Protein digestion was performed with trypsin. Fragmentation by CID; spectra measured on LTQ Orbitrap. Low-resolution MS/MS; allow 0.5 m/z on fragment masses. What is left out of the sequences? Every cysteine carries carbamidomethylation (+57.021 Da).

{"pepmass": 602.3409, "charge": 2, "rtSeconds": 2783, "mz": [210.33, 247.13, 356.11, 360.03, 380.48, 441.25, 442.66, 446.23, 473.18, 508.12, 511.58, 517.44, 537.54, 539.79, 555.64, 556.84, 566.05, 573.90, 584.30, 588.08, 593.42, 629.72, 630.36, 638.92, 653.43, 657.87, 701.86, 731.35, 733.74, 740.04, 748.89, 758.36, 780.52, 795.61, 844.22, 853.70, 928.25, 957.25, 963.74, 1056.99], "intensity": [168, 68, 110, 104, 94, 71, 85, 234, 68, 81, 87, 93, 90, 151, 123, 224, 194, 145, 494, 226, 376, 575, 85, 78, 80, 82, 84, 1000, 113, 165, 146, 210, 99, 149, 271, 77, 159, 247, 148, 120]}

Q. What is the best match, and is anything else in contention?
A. MDILTIAGLEK
Reliability: very high, 99%

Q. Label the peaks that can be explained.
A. 731.35 y7; 593.42 parent-H2O++; 844.22 y8; 957.25 y9; 446.23 y4; 758.36 b7; 928.25 b9; 360.03 b3; 630.36 y6; 247.13 b2; 473.18 b4

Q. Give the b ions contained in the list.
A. b2, b3, b4, b7 and b9.

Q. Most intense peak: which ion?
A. m/z 731.35 is labelled y7, which refers to the last 7 residues (TIAGLEK), charge 1+.

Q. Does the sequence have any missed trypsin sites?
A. No site was missed.